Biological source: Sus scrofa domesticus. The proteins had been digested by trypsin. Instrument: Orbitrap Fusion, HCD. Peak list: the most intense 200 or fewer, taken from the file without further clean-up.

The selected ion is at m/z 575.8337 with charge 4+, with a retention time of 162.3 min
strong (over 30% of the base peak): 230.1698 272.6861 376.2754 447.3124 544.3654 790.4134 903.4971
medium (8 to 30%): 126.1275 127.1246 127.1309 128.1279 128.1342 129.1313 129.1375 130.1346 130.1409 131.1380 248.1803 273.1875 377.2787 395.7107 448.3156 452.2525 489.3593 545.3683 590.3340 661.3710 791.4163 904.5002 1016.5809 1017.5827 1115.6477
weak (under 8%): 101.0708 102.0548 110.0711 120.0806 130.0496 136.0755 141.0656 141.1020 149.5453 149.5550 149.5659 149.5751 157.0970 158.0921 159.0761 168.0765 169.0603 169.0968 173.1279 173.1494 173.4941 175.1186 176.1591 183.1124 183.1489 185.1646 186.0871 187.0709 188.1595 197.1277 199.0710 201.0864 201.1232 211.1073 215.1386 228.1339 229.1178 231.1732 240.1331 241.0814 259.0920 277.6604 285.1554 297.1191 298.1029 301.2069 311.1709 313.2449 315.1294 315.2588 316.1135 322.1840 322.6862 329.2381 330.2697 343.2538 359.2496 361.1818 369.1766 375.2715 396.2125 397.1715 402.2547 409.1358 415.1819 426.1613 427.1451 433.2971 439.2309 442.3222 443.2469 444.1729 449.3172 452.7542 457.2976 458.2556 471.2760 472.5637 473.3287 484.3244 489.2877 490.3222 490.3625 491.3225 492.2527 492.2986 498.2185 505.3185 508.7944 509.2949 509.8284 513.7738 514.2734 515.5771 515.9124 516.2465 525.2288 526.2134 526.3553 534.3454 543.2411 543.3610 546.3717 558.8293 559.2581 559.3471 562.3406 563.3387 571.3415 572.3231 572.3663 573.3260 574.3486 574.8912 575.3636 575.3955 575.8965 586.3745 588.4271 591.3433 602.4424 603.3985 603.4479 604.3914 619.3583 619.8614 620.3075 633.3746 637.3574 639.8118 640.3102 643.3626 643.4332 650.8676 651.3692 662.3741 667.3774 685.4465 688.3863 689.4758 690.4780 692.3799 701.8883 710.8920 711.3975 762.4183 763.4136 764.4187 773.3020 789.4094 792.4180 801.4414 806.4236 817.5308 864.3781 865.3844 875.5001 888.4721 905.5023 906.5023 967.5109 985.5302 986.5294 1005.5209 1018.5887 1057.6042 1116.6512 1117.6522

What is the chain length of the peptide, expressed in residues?
It has 18 residues.

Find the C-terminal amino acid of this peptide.
It is lysine (K).

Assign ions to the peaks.
544.3654 [y3], 790.4134 [b6], 376.2754 [y1], 903.4971 [b7], 447.3124 [y2], 272.6861 [y3++], 230.1698 [tag ion], 791.4163 [b6 isotope], 545.3683 [y3 isotope], 1016.5809 [b8], 129.1313 [reporter], 130.1346 [reporter], 904.5002 [b7 isotope], 127.1309 [reporter], 128.1342 [reporter], 128.1279 [reporter], 661.3710 [b5], 131.1380 [reporter], 126.1275 [reporter], 129.1375 [reporter], 590.3340 [b4], 127.1246 [reporter], 377.2787 [y1 isotope], 1017.5827 [b8 isotope], 1115.6477 [b9], 448.3156 [y2 isotope], 130.1409 [reporter], 273.1875 [y3++ isotope], 643.4332 [y4], 792.4180 [b6 2nd isotope], 187.0709 [internal GE], 102.0548 [imm(E)], 316.1135 [internal GEE], 572.3231 [b4-H2O], 298.1029 [internal GEE-H2O], 315.1294 [internal QGE], 228.1339 [internal VQ], 444.1729 [internal QGEE], 241.0814 [internal EE-H2O], 905.5023 [b7 2nd isotope], 762.4183 [a6], 1116.6512 [b9 isotope], 662.3741 [b5 isotope], 141.1020 [internal PA-CO], 259.0920 [internal EE], 546.3717 [y3 2nd isotope], 415.1819 [internal GEEV], 1018.5887 [b8 2nd isotope], 489.2877 [b3], 402.2547 [b2], 186.0871 [internal QG], 297.1191 [internal QGE-H2O], 301.2069 [b1], 159.0761 [internal GE-CO], 229.1178 [internal EV], 875.5001 [a7], 201.1232 [internal EV-CO], 201.0864 [internal AE], 643.3626 [b5-H2O], 633.3746 [a5], 231.1732 [tag ion isotope], 526.3553 [y3-H2O], 158.0921 [internal QG-CO], 285.1554 [internal VQG], 169.0603 [internal GE-H2O], 1117.6522 [b9 2nd isotope], 169.0968 [internal PA], 1057.6042 [y8], 573.3260 [b4-H2O isotope], 562.3406 [a4], 449.3172 [y2 2nd isotope], 101.0708 [imm(Q)], 197.1277 [internal VP], 211.1073 [internal EV-H2O], 359.2496 [y1-NH3], 906.5023 [b7 3rd isotope], 471.2760 [b3-H2O]

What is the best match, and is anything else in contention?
{"[+229.1629]-ATSTAELLVQGEEVVPAK[+229.1629]": "confident, 99%"}

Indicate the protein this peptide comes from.
Titin (A0A8D0P1X1), residues 185 to 202 (other genes whose proteins hold it: 38).

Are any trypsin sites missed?
None present.